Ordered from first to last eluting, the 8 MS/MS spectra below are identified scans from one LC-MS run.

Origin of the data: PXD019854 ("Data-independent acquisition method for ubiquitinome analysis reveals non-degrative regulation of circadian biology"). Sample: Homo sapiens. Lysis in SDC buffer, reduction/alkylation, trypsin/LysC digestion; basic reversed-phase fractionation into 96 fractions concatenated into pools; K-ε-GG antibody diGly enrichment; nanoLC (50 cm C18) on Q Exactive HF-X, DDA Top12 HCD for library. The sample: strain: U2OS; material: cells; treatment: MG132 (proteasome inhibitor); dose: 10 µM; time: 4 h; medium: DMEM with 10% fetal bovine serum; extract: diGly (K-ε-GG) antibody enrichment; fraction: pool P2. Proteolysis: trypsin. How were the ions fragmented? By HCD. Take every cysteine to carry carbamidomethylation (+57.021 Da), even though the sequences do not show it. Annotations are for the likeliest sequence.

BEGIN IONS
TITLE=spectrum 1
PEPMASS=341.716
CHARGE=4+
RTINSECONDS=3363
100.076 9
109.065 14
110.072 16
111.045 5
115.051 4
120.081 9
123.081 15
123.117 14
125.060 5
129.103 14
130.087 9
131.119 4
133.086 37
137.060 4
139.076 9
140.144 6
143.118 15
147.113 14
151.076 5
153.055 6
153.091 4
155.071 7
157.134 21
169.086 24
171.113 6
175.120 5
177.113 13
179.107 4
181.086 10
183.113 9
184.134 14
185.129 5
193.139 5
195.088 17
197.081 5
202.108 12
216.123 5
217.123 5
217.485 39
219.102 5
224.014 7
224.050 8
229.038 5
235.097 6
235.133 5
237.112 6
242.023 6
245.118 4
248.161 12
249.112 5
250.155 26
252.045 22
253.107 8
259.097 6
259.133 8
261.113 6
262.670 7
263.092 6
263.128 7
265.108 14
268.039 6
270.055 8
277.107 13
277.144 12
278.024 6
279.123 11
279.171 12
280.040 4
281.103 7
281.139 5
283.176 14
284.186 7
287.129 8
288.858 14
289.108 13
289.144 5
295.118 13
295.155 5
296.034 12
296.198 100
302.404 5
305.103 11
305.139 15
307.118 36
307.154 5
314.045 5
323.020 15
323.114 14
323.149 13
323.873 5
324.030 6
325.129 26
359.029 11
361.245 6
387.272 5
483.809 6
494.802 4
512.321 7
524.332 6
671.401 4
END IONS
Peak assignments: 147.113 -> y1, 248.161 -> y2, 361.245 -> y3, 296.198 -> y7^3+, 512.321 -> y8^2+, 171.113 -> b2, 129.103 -> y1-18, 130.087 -> y1-17, 143.118 -> a2, 110.072 -> imm(H)
Match: VALGHGLK[GG]LLTK
Reliability: highly likely, 95%
Mods: a diglycine remnant of ubiquitin on K8; Taxon: Homo sapiens; Neutral mass: 1362.835 Da

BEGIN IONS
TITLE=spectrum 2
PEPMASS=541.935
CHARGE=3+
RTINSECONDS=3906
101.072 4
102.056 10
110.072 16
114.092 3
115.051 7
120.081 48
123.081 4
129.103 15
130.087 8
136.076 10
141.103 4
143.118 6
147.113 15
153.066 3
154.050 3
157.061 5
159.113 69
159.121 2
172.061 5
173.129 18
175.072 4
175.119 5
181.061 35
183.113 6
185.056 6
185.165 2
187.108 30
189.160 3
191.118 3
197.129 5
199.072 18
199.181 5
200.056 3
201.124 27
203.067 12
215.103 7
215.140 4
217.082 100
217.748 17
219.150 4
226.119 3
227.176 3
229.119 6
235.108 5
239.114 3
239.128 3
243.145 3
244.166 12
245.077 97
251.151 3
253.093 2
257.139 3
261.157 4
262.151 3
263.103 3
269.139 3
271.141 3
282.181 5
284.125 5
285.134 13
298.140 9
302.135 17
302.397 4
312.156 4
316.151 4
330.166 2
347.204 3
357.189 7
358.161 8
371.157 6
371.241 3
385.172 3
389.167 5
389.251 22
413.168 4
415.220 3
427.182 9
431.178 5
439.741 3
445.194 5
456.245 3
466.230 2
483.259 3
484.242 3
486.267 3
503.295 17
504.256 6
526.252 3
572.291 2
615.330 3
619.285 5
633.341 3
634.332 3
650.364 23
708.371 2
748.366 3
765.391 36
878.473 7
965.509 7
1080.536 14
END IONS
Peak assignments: 147.113 -> y1, 389.251 -> y2, 503.295 -> y3, 650.364 -> y4, 765.391 -> y5, 878.473 -> y6, 439.741 -> y6^2+, 965.509 -> y7, 483.259 -> y7^2+, 1080.536 -> y8, 245.077 -> b2, 358.161 -> b3, 445.194 -> b4, 129.103 -> y1-18, 130.087 -> y1-17, 371.241 -> y2-18, 486.267 -> y3-17, 633.341 -> y4-17, 748.366 -> y5-17, 427.182 -> b4-18, 526.252 -> b5-18, 217.082 -> a2, 330.166 -> a3, 159.113 -> SV-28 internal, 173.129 -> IS-28 internal, 175.072 -> DS-28 internal, 183.113 -> IS-18 internal, 185.056 -> DS-18 internal, 187.108 -> SV internal, 201.124 -> IS internal, 203.067 -> DS internal, 215.103 -> VD internal, 229.119 -> LD internal, 235.108 -> DF-28 internal, 263.103 -> DF internal, 284.125 -> SVD-18 internal, 298.140 -> DSL-18 internal, 302.135 -> SVD internal, 316.151 -> DSL internal, 357.189 -> NK[GG] internal, 389.167 -> SVDS internal, 415.220 -> ISVD internal, 431.178 -> DSLD internal, 504.256 -> FNK[GG] internal, 619.285 -> DFNK[GG] internal, 102.056 -> imm(E), 120.081 -> imm(F)
Match: DEISVDSLDFNK[GG]K
Reliability: almost certain, 99%
Mods: a diglycine remnant of ubiquitin on K12; Neutral mass: 1622.783 Da

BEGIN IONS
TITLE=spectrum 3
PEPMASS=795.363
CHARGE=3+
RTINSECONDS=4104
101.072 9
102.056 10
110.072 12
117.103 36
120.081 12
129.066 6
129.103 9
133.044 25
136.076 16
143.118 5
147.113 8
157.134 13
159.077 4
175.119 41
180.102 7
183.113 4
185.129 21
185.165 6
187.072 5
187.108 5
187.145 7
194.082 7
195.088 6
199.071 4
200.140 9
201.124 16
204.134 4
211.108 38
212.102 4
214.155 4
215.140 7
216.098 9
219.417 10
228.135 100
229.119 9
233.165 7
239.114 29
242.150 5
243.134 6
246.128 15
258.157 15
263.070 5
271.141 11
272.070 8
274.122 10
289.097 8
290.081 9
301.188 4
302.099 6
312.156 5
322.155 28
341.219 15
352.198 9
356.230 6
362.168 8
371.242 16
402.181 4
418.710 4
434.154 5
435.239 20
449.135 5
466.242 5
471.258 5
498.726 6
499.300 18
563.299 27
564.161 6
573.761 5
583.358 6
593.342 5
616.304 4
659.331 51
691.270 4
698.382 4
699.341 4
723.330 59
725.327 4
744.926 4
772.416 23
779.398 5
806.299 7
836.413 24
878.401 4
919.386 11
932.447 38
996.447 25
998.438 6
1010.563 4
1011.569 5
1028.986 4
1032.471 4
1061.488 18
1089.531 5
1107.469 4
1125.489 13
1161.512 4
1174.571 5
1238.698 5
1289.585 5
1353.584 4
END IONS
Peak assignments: 175.119 -> y1, 322.155 -> y2, 435.239 -> y3, 563.299 -> y4, 723.330 -> y5, 362.168 -> y5^2+, 836.413 -> y6, 418.710 -> y6^2+, 996.447 -> y7, 498.726 -> y7^2+, 1125.489 -> y8, 228.135 -> b2, 341.219 -> b3, 583.358 -> b4, 698.382 -> b5, 573.761 -> b9^2+, 258.157 -> y2-64, 371.242 -> y3-64, 499.300 -> y4-64, 659.331 -> y5-64, 772.416 -> y6-64, 932.447 -> y7-64, 1061.488 -> y8-64, 1107.469 -> y8-18, 1174.571 -> y9-64, 211.108 -> b2-17, 200.140 -> a2, 302.099 -> GED internal, 402.181 -> LCQ internal, 434.154 -> CLC internal, 449.135 -> DM[Oxidation]GE internal, 471.258 -> LK[GG]D internal, 101.072 -> imm(Q), 102.056 -> imm(E), 133.044 -> imm(C(cam))
Match: VQLK[GG]DM[Oxidation]GEDLECLCQIM[Oxidation]R
Reliability: almost certain, 99%
Mods: a diglycine remnant of ubiquitin on K4, oxidation on M6 and oxidation on M17; Taxon: Homo sapiens; Neutral mass: 2383.067 Da

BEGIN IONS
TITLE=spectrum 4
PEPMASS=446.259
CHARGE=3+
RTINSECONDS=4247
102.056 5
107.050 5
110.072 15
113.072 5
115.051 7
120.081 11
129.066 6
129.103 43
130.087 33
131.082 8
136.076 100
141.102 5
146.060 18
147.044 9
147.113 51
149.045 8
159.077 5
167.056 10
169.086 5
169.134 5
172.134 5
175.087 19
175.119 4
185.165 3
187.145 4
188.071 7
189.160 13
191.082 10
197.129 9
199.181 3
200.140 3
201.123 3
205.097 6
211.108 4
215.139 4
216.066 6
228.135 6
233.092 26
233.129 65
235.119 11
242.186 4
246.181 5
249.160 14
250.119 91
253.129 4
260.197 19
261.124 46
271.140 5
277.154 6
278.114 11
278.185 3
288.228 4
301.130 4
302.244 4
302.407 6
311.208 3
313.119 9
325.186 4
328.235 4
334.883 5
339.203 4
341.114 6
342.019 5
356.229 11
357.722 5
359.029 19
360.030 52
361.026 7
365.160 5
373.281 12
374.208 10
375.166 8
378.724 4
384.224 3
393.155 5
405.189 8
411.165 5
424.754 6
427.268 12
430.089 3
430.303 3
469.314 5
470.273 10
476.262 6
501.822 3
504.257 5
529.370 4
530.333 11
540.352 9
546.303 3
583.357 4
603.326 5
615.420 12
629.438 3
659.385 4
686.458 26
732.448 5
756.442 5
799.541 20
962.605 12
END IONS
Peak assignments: 147.113 -> y1, 260.197 -> y2, 373.281 -> y3, 187.145 -> y3^2+, 615.420 -> y4, 686.458 -> y5, 799.541 -> y6, 962.605 -> y7, 530.333 -> y8^2+, 278.114 -> b2, 375.166 -> b3, 129.103 -> y1-18, 130.087 -> y1-17, 242.186 -> y2-18, 250.119 -> a2, 374.208 -> PYI internal, 427.268 -> IAK[GG] internal, 469.314 -> K[GG]IL internal, 540.352 -> IAK[GG]I internal, 136.076 -> imm(Y)
Match: NYPYIAK[GG]ILK
Reliability: almost certain, 99%
Mods: a diglycine remnant of ubiquitin on K7; Taxon: Homo sapiens; Neutral mass: 1335.755 Da

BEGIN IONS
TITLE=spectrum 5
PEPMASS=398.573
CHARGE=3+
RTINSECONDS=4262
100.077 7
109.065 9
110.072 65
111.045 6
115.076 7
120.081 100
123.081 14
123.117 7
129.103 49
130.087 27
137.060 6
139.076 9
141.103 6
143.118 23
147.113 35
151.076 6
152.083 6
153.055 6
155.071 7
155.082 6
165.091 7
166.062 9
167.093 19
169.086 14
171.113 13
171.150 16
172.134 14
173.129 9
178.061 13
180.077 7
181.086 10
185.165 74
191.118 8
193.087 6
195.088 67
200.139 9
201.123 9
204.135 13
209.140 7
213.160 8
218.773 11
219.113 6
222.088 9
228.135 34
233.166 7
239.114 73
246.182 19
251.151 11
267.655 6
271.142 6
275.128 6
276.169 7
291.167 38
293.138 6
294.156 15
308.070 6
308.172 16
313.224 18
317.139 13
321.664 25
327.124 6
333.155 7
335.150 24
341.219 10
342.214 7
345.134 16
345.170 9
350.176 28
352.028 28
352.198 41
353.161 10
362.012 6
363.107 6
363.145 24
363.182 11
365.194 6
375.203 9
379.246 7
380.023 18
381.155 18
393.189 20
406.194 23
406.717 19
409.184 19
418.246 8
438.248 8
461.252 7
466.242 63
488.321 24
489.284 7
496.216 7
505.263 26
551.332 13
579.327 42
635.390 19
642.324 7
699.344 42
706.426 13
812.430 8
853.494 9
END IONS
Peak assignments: 147.113 -> y1, 246.182 -> y2, 488.321 -> y3, 635.390 -> y4, 706.426 -> y5, 853.494 -> y6, 171.113 -> b2, 228.135 -> b3, 341.219 -> b4, 129.103 -> y1-18, 130.087 -> y1-17, 143.118 -> a2, 200.139 -> a3, 313.224 -> a4, 120.081 -> imm(F)
Match: IGGIFAFK[GG]VK
Reliability: almost certain, 99%
Mods: a diglycine remnant of ubiquitin on K8; Taxon: Homo sapiens; Neutral mass: 1192.697 Da

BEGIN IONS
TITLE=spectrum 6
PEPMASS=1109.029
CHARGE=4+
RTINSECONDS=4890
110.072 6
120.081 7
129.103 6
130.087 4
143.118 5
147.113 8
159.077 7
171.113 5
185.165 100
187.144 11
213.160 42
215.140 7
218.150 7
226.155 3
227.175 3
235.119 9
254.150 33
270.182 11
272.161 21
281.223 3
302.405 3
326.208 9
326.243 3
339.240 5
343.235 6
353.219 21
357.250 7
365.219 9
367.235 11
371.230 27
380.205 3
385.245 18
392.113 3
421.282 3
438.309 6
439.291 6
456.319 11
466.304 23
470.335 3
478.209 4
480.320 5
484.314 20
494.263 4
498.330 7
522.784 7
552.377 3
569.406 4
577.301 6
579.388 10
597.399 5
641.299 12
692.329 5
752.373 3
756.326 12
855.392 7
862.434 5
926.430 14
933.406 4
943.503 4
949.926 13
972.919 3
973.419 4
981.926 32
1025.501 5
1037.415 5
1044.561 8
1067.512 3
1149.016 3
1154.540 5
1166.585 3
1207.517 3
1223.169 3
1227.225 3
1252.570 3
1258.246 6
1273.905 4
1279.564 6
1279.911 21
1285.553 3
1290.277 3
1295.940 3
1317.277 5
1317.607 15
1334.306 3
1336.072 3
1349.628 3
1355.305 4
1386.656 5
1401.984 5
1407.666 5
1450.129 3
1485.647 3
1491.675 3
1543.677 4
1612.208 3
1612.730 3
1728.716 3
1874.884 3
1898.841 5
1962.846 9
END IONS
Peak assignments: 147.113 -> y1, 218.150 -> y2, 365.219 -> y3, 494.263 -> y4, 641.299 -> y5, 756.326 -> y6, 855.392 -> y7, 926.430 -> y8, 1025.501 -> y9, 1154.540 -> y10, 1485.647 -> y13, 933.406 -> y16^2+, 1962.846 -> y17, 981.926 -> y17^2+, 1285.553 -> y22^2+, 1336.072 -> y23^2+, 1450.129 -> y25^2+, 1317.277 -> y34^3+, 1407.666 -> y37^3+, 213.160 -> b2, 270.182 -> b3, 371.230 -> b4, 484.314 -> b5, 597.399 -> b6, 129.103 -> y1-18, 130.087 -> y1-17, 577.301 -> y5-64, 692.329 -> y6-64, 862.434 -> y8-64, 1898.841 -> y17-64, 949.926 -> y17-64^2+, 972.919 -> y17-18^2+, 973.419 -> y17-17^2+, 353.219 -> b4-18, 466.304 -> b5-18, 579.388 -> b6-18, 185.165 -> a2, 343.235 -> a4, 456.319 -> a5, 569.406 -> a6, 143.118 -> IG-28 internal, 159.077 -> GT internal, 171.113 -> IG internal, 187.144 -> TL-28 internal, 215.140 -> TL internal, 227.175 -> LL internal, 235.119 -> PH internal, 254.150 -> IGT-18 internal, 272.161 -> IGT internal, 380.205 -> K[GG]H internal, 385.245 -> IGTL internal, 392.113 -> DM[Oxidation]E internal, 478.209 -> PHNE internal, 110.072 -> imm(H), 120.081 -> imm(F), 1317.607 -> y34^3+ iso1
Match: VIGTLLGTVDK[GG]HSVEVTNCFSVPHNESEDEVAVDM[Oxidation]EFAK
Reliability: almost certain, 99%
Mods: a diglycine remnant of ubiquitin on K11 and oxidation on M35; Taxon: Homo sapiens; Neutral mass: 4432.087 Da

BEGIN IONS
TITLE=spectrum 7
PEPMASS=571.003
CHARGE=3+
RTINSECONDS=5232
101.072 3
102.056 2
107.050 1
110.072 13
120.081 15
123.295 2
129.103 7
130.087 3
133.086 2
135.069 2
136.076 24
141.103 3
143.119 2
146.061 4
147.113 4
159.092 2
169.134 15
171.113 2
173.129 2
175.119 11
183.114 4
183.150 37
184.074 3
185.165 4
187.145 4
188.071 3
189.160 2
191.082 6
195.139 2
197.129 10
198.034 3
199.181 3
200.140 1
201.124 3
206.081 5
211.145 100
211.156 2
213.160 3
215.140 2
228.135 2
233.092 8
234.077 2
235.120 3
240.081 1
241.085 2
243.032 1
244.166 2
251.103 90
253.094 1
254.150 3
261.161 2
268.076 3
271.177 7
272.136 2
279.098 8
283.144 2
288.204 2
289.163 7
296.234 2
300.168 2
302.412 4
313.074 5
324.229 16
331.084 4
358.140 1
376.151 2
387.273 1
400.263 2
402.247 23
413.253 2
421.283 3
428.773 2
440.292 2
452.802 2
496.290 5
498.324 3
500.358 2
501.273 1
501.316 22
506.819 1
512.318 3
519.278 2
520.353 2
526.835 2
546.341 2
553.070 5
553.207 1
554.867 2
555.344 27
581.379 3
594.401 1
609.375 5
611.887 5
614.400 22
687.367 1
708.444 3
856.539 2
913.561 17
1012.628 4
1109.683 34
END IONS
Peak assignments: 175.119 -> y1, 289.163 -> y2, 402.247 -> y3, 501.316 -> y4, 614.400 -> y5, 856.539 -> y6, 428.773 -> y6^2+, 913.561 -> y7, 1012.628 -> y8, 506.819 -> y8^2+, 1109.683 -> y9, 555.344 -> y9^2+, 611.887 -> y10^2+, 279.098 -> b2, 376.151 -> b3, 272.136 -> y2-17, 708.444 -> y12-17^2+, 358.140 -> b3-18, 251.103 -> a2, 169.134 -> PV-28 internal, 183.150 -> PL-28 internal, 185.165 -> LV-28 internal, 197.129 -> PV internal, 200.140 -> LN-28 internal, 211.145 -> PL internal, 213.160 -> LV internal, 228.135 -> LN internal, 254.150 -> PVG internal, 300.168 -> GK[GG] internal, 324.229 -> PLI internal, 413.253 -> GK[GG]L internal, 421.283 -> PLIP internal, 496.290 -> PVGK[GG] internal, 512.318 -> VGK[GG]L internal, 520.353 -> PLIPV internal, 609.375 -> PVGK[GG]L internal, 136.076 -> imm(Y)
Match: DYPLIPVGK[GG]LVLNR
Reliability: almost certain, 99%
Mods: a diglycine remnant of ubiquitin on K9; Neutral mass: 1709.987 Da

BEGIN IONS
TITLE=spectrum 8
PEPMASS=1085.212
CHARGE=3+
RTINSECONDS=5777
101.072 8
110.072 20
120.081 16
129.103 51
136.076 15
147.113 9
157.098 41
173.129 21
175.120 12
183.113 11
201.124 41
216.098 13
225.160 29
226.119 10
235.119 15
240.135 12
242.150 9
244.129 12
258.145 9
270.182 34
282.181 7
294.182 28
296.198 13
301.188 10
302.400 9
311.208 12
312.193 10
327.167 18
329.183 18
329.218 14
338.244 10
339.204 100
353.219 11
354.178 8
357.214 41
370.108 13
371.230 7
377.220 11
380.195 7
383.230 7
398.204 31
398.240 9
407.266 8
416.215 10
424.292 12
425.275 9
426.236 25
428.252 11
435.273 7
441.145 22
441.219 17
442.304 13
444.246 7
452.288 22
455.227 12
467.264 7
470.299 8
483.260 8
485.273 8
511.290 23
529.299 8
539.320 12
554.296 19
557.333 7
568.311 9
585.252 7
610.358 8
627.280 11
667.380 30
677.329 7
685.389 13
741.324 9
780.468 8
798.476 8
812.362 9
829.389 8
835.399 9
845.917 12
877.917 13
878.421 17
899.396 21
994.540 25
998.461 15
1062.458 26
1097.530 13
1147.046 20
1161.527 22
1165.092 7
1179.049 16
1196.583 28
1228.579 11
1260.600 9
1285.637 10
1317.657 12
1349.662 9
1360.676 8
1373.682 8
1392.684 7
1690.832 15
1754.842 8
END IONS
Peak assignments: 147.113 -> y1, 294.182 -> y2, 441.219 -> y3, 627.280 -> y5, 741.324 -> y6, 812.362 -> y7, 899.396 -> y8, 1062.458 -> y9, 1161.527 -> y10, 1260.600 -> y11, 1373.682 -> y12, 829.389 -> y14^2+, 1754.842 -> y15, 877.917 -> y15^2+, 1179.049 -> y21^2+, 1228.579 -> y22^2+, 157.098 -> b2, 270.182 -> b3, 357.214 -> b4, 470.299 -> b5, 557.333 -> b6, 685.389 -> b8, 798.476 -> b9, 377.220 -> y3-64, 677.329 -> y6-64, 835.399 -> y8-64, 998.461 -> y9-64, 1097.530 -> y10-64, 1690.832 -> y15-64, 845.917 -> y15-64^2+, 1147.046 -> y21-64^2+, 1196.583 -> y22-64^2+, 339.204 -> b4-18, 452.288 -> b5-18, 539.320 -> b6-18, 667.380 -> b8-18, 780.468 -> b9-18, 129.103 -> a2, 329.218 -> a4, 442.304 -> a5, 173.129 -> LS-28 internal, 183.113 -> LS-18 internal, 201.124 -> LS internal, 216.098 -> SGA internal, 235.119 -> PH internal, 240.135 -> LSG-18 internal, 242.150 -> GAI internal, 258.145 -> LSG internal, 329.183 -> LSGA internal, 371.230 -> AIVS internal, 110.072 -> imm(H), 120.081 -> imm(F), 136.076 -> imm(Y), 878.421 -> y15^2+ iso1
Match: GVLSLSGAIVSLSDEAPHM[Oxidation]LVVYSANGEM[Oxidation]FK
Reliability: almost certain, 99%
Mods: oxidation on M19 and oxidation on M29; Taxon: Homo sapiens; Neutral mass: 3252.614 Da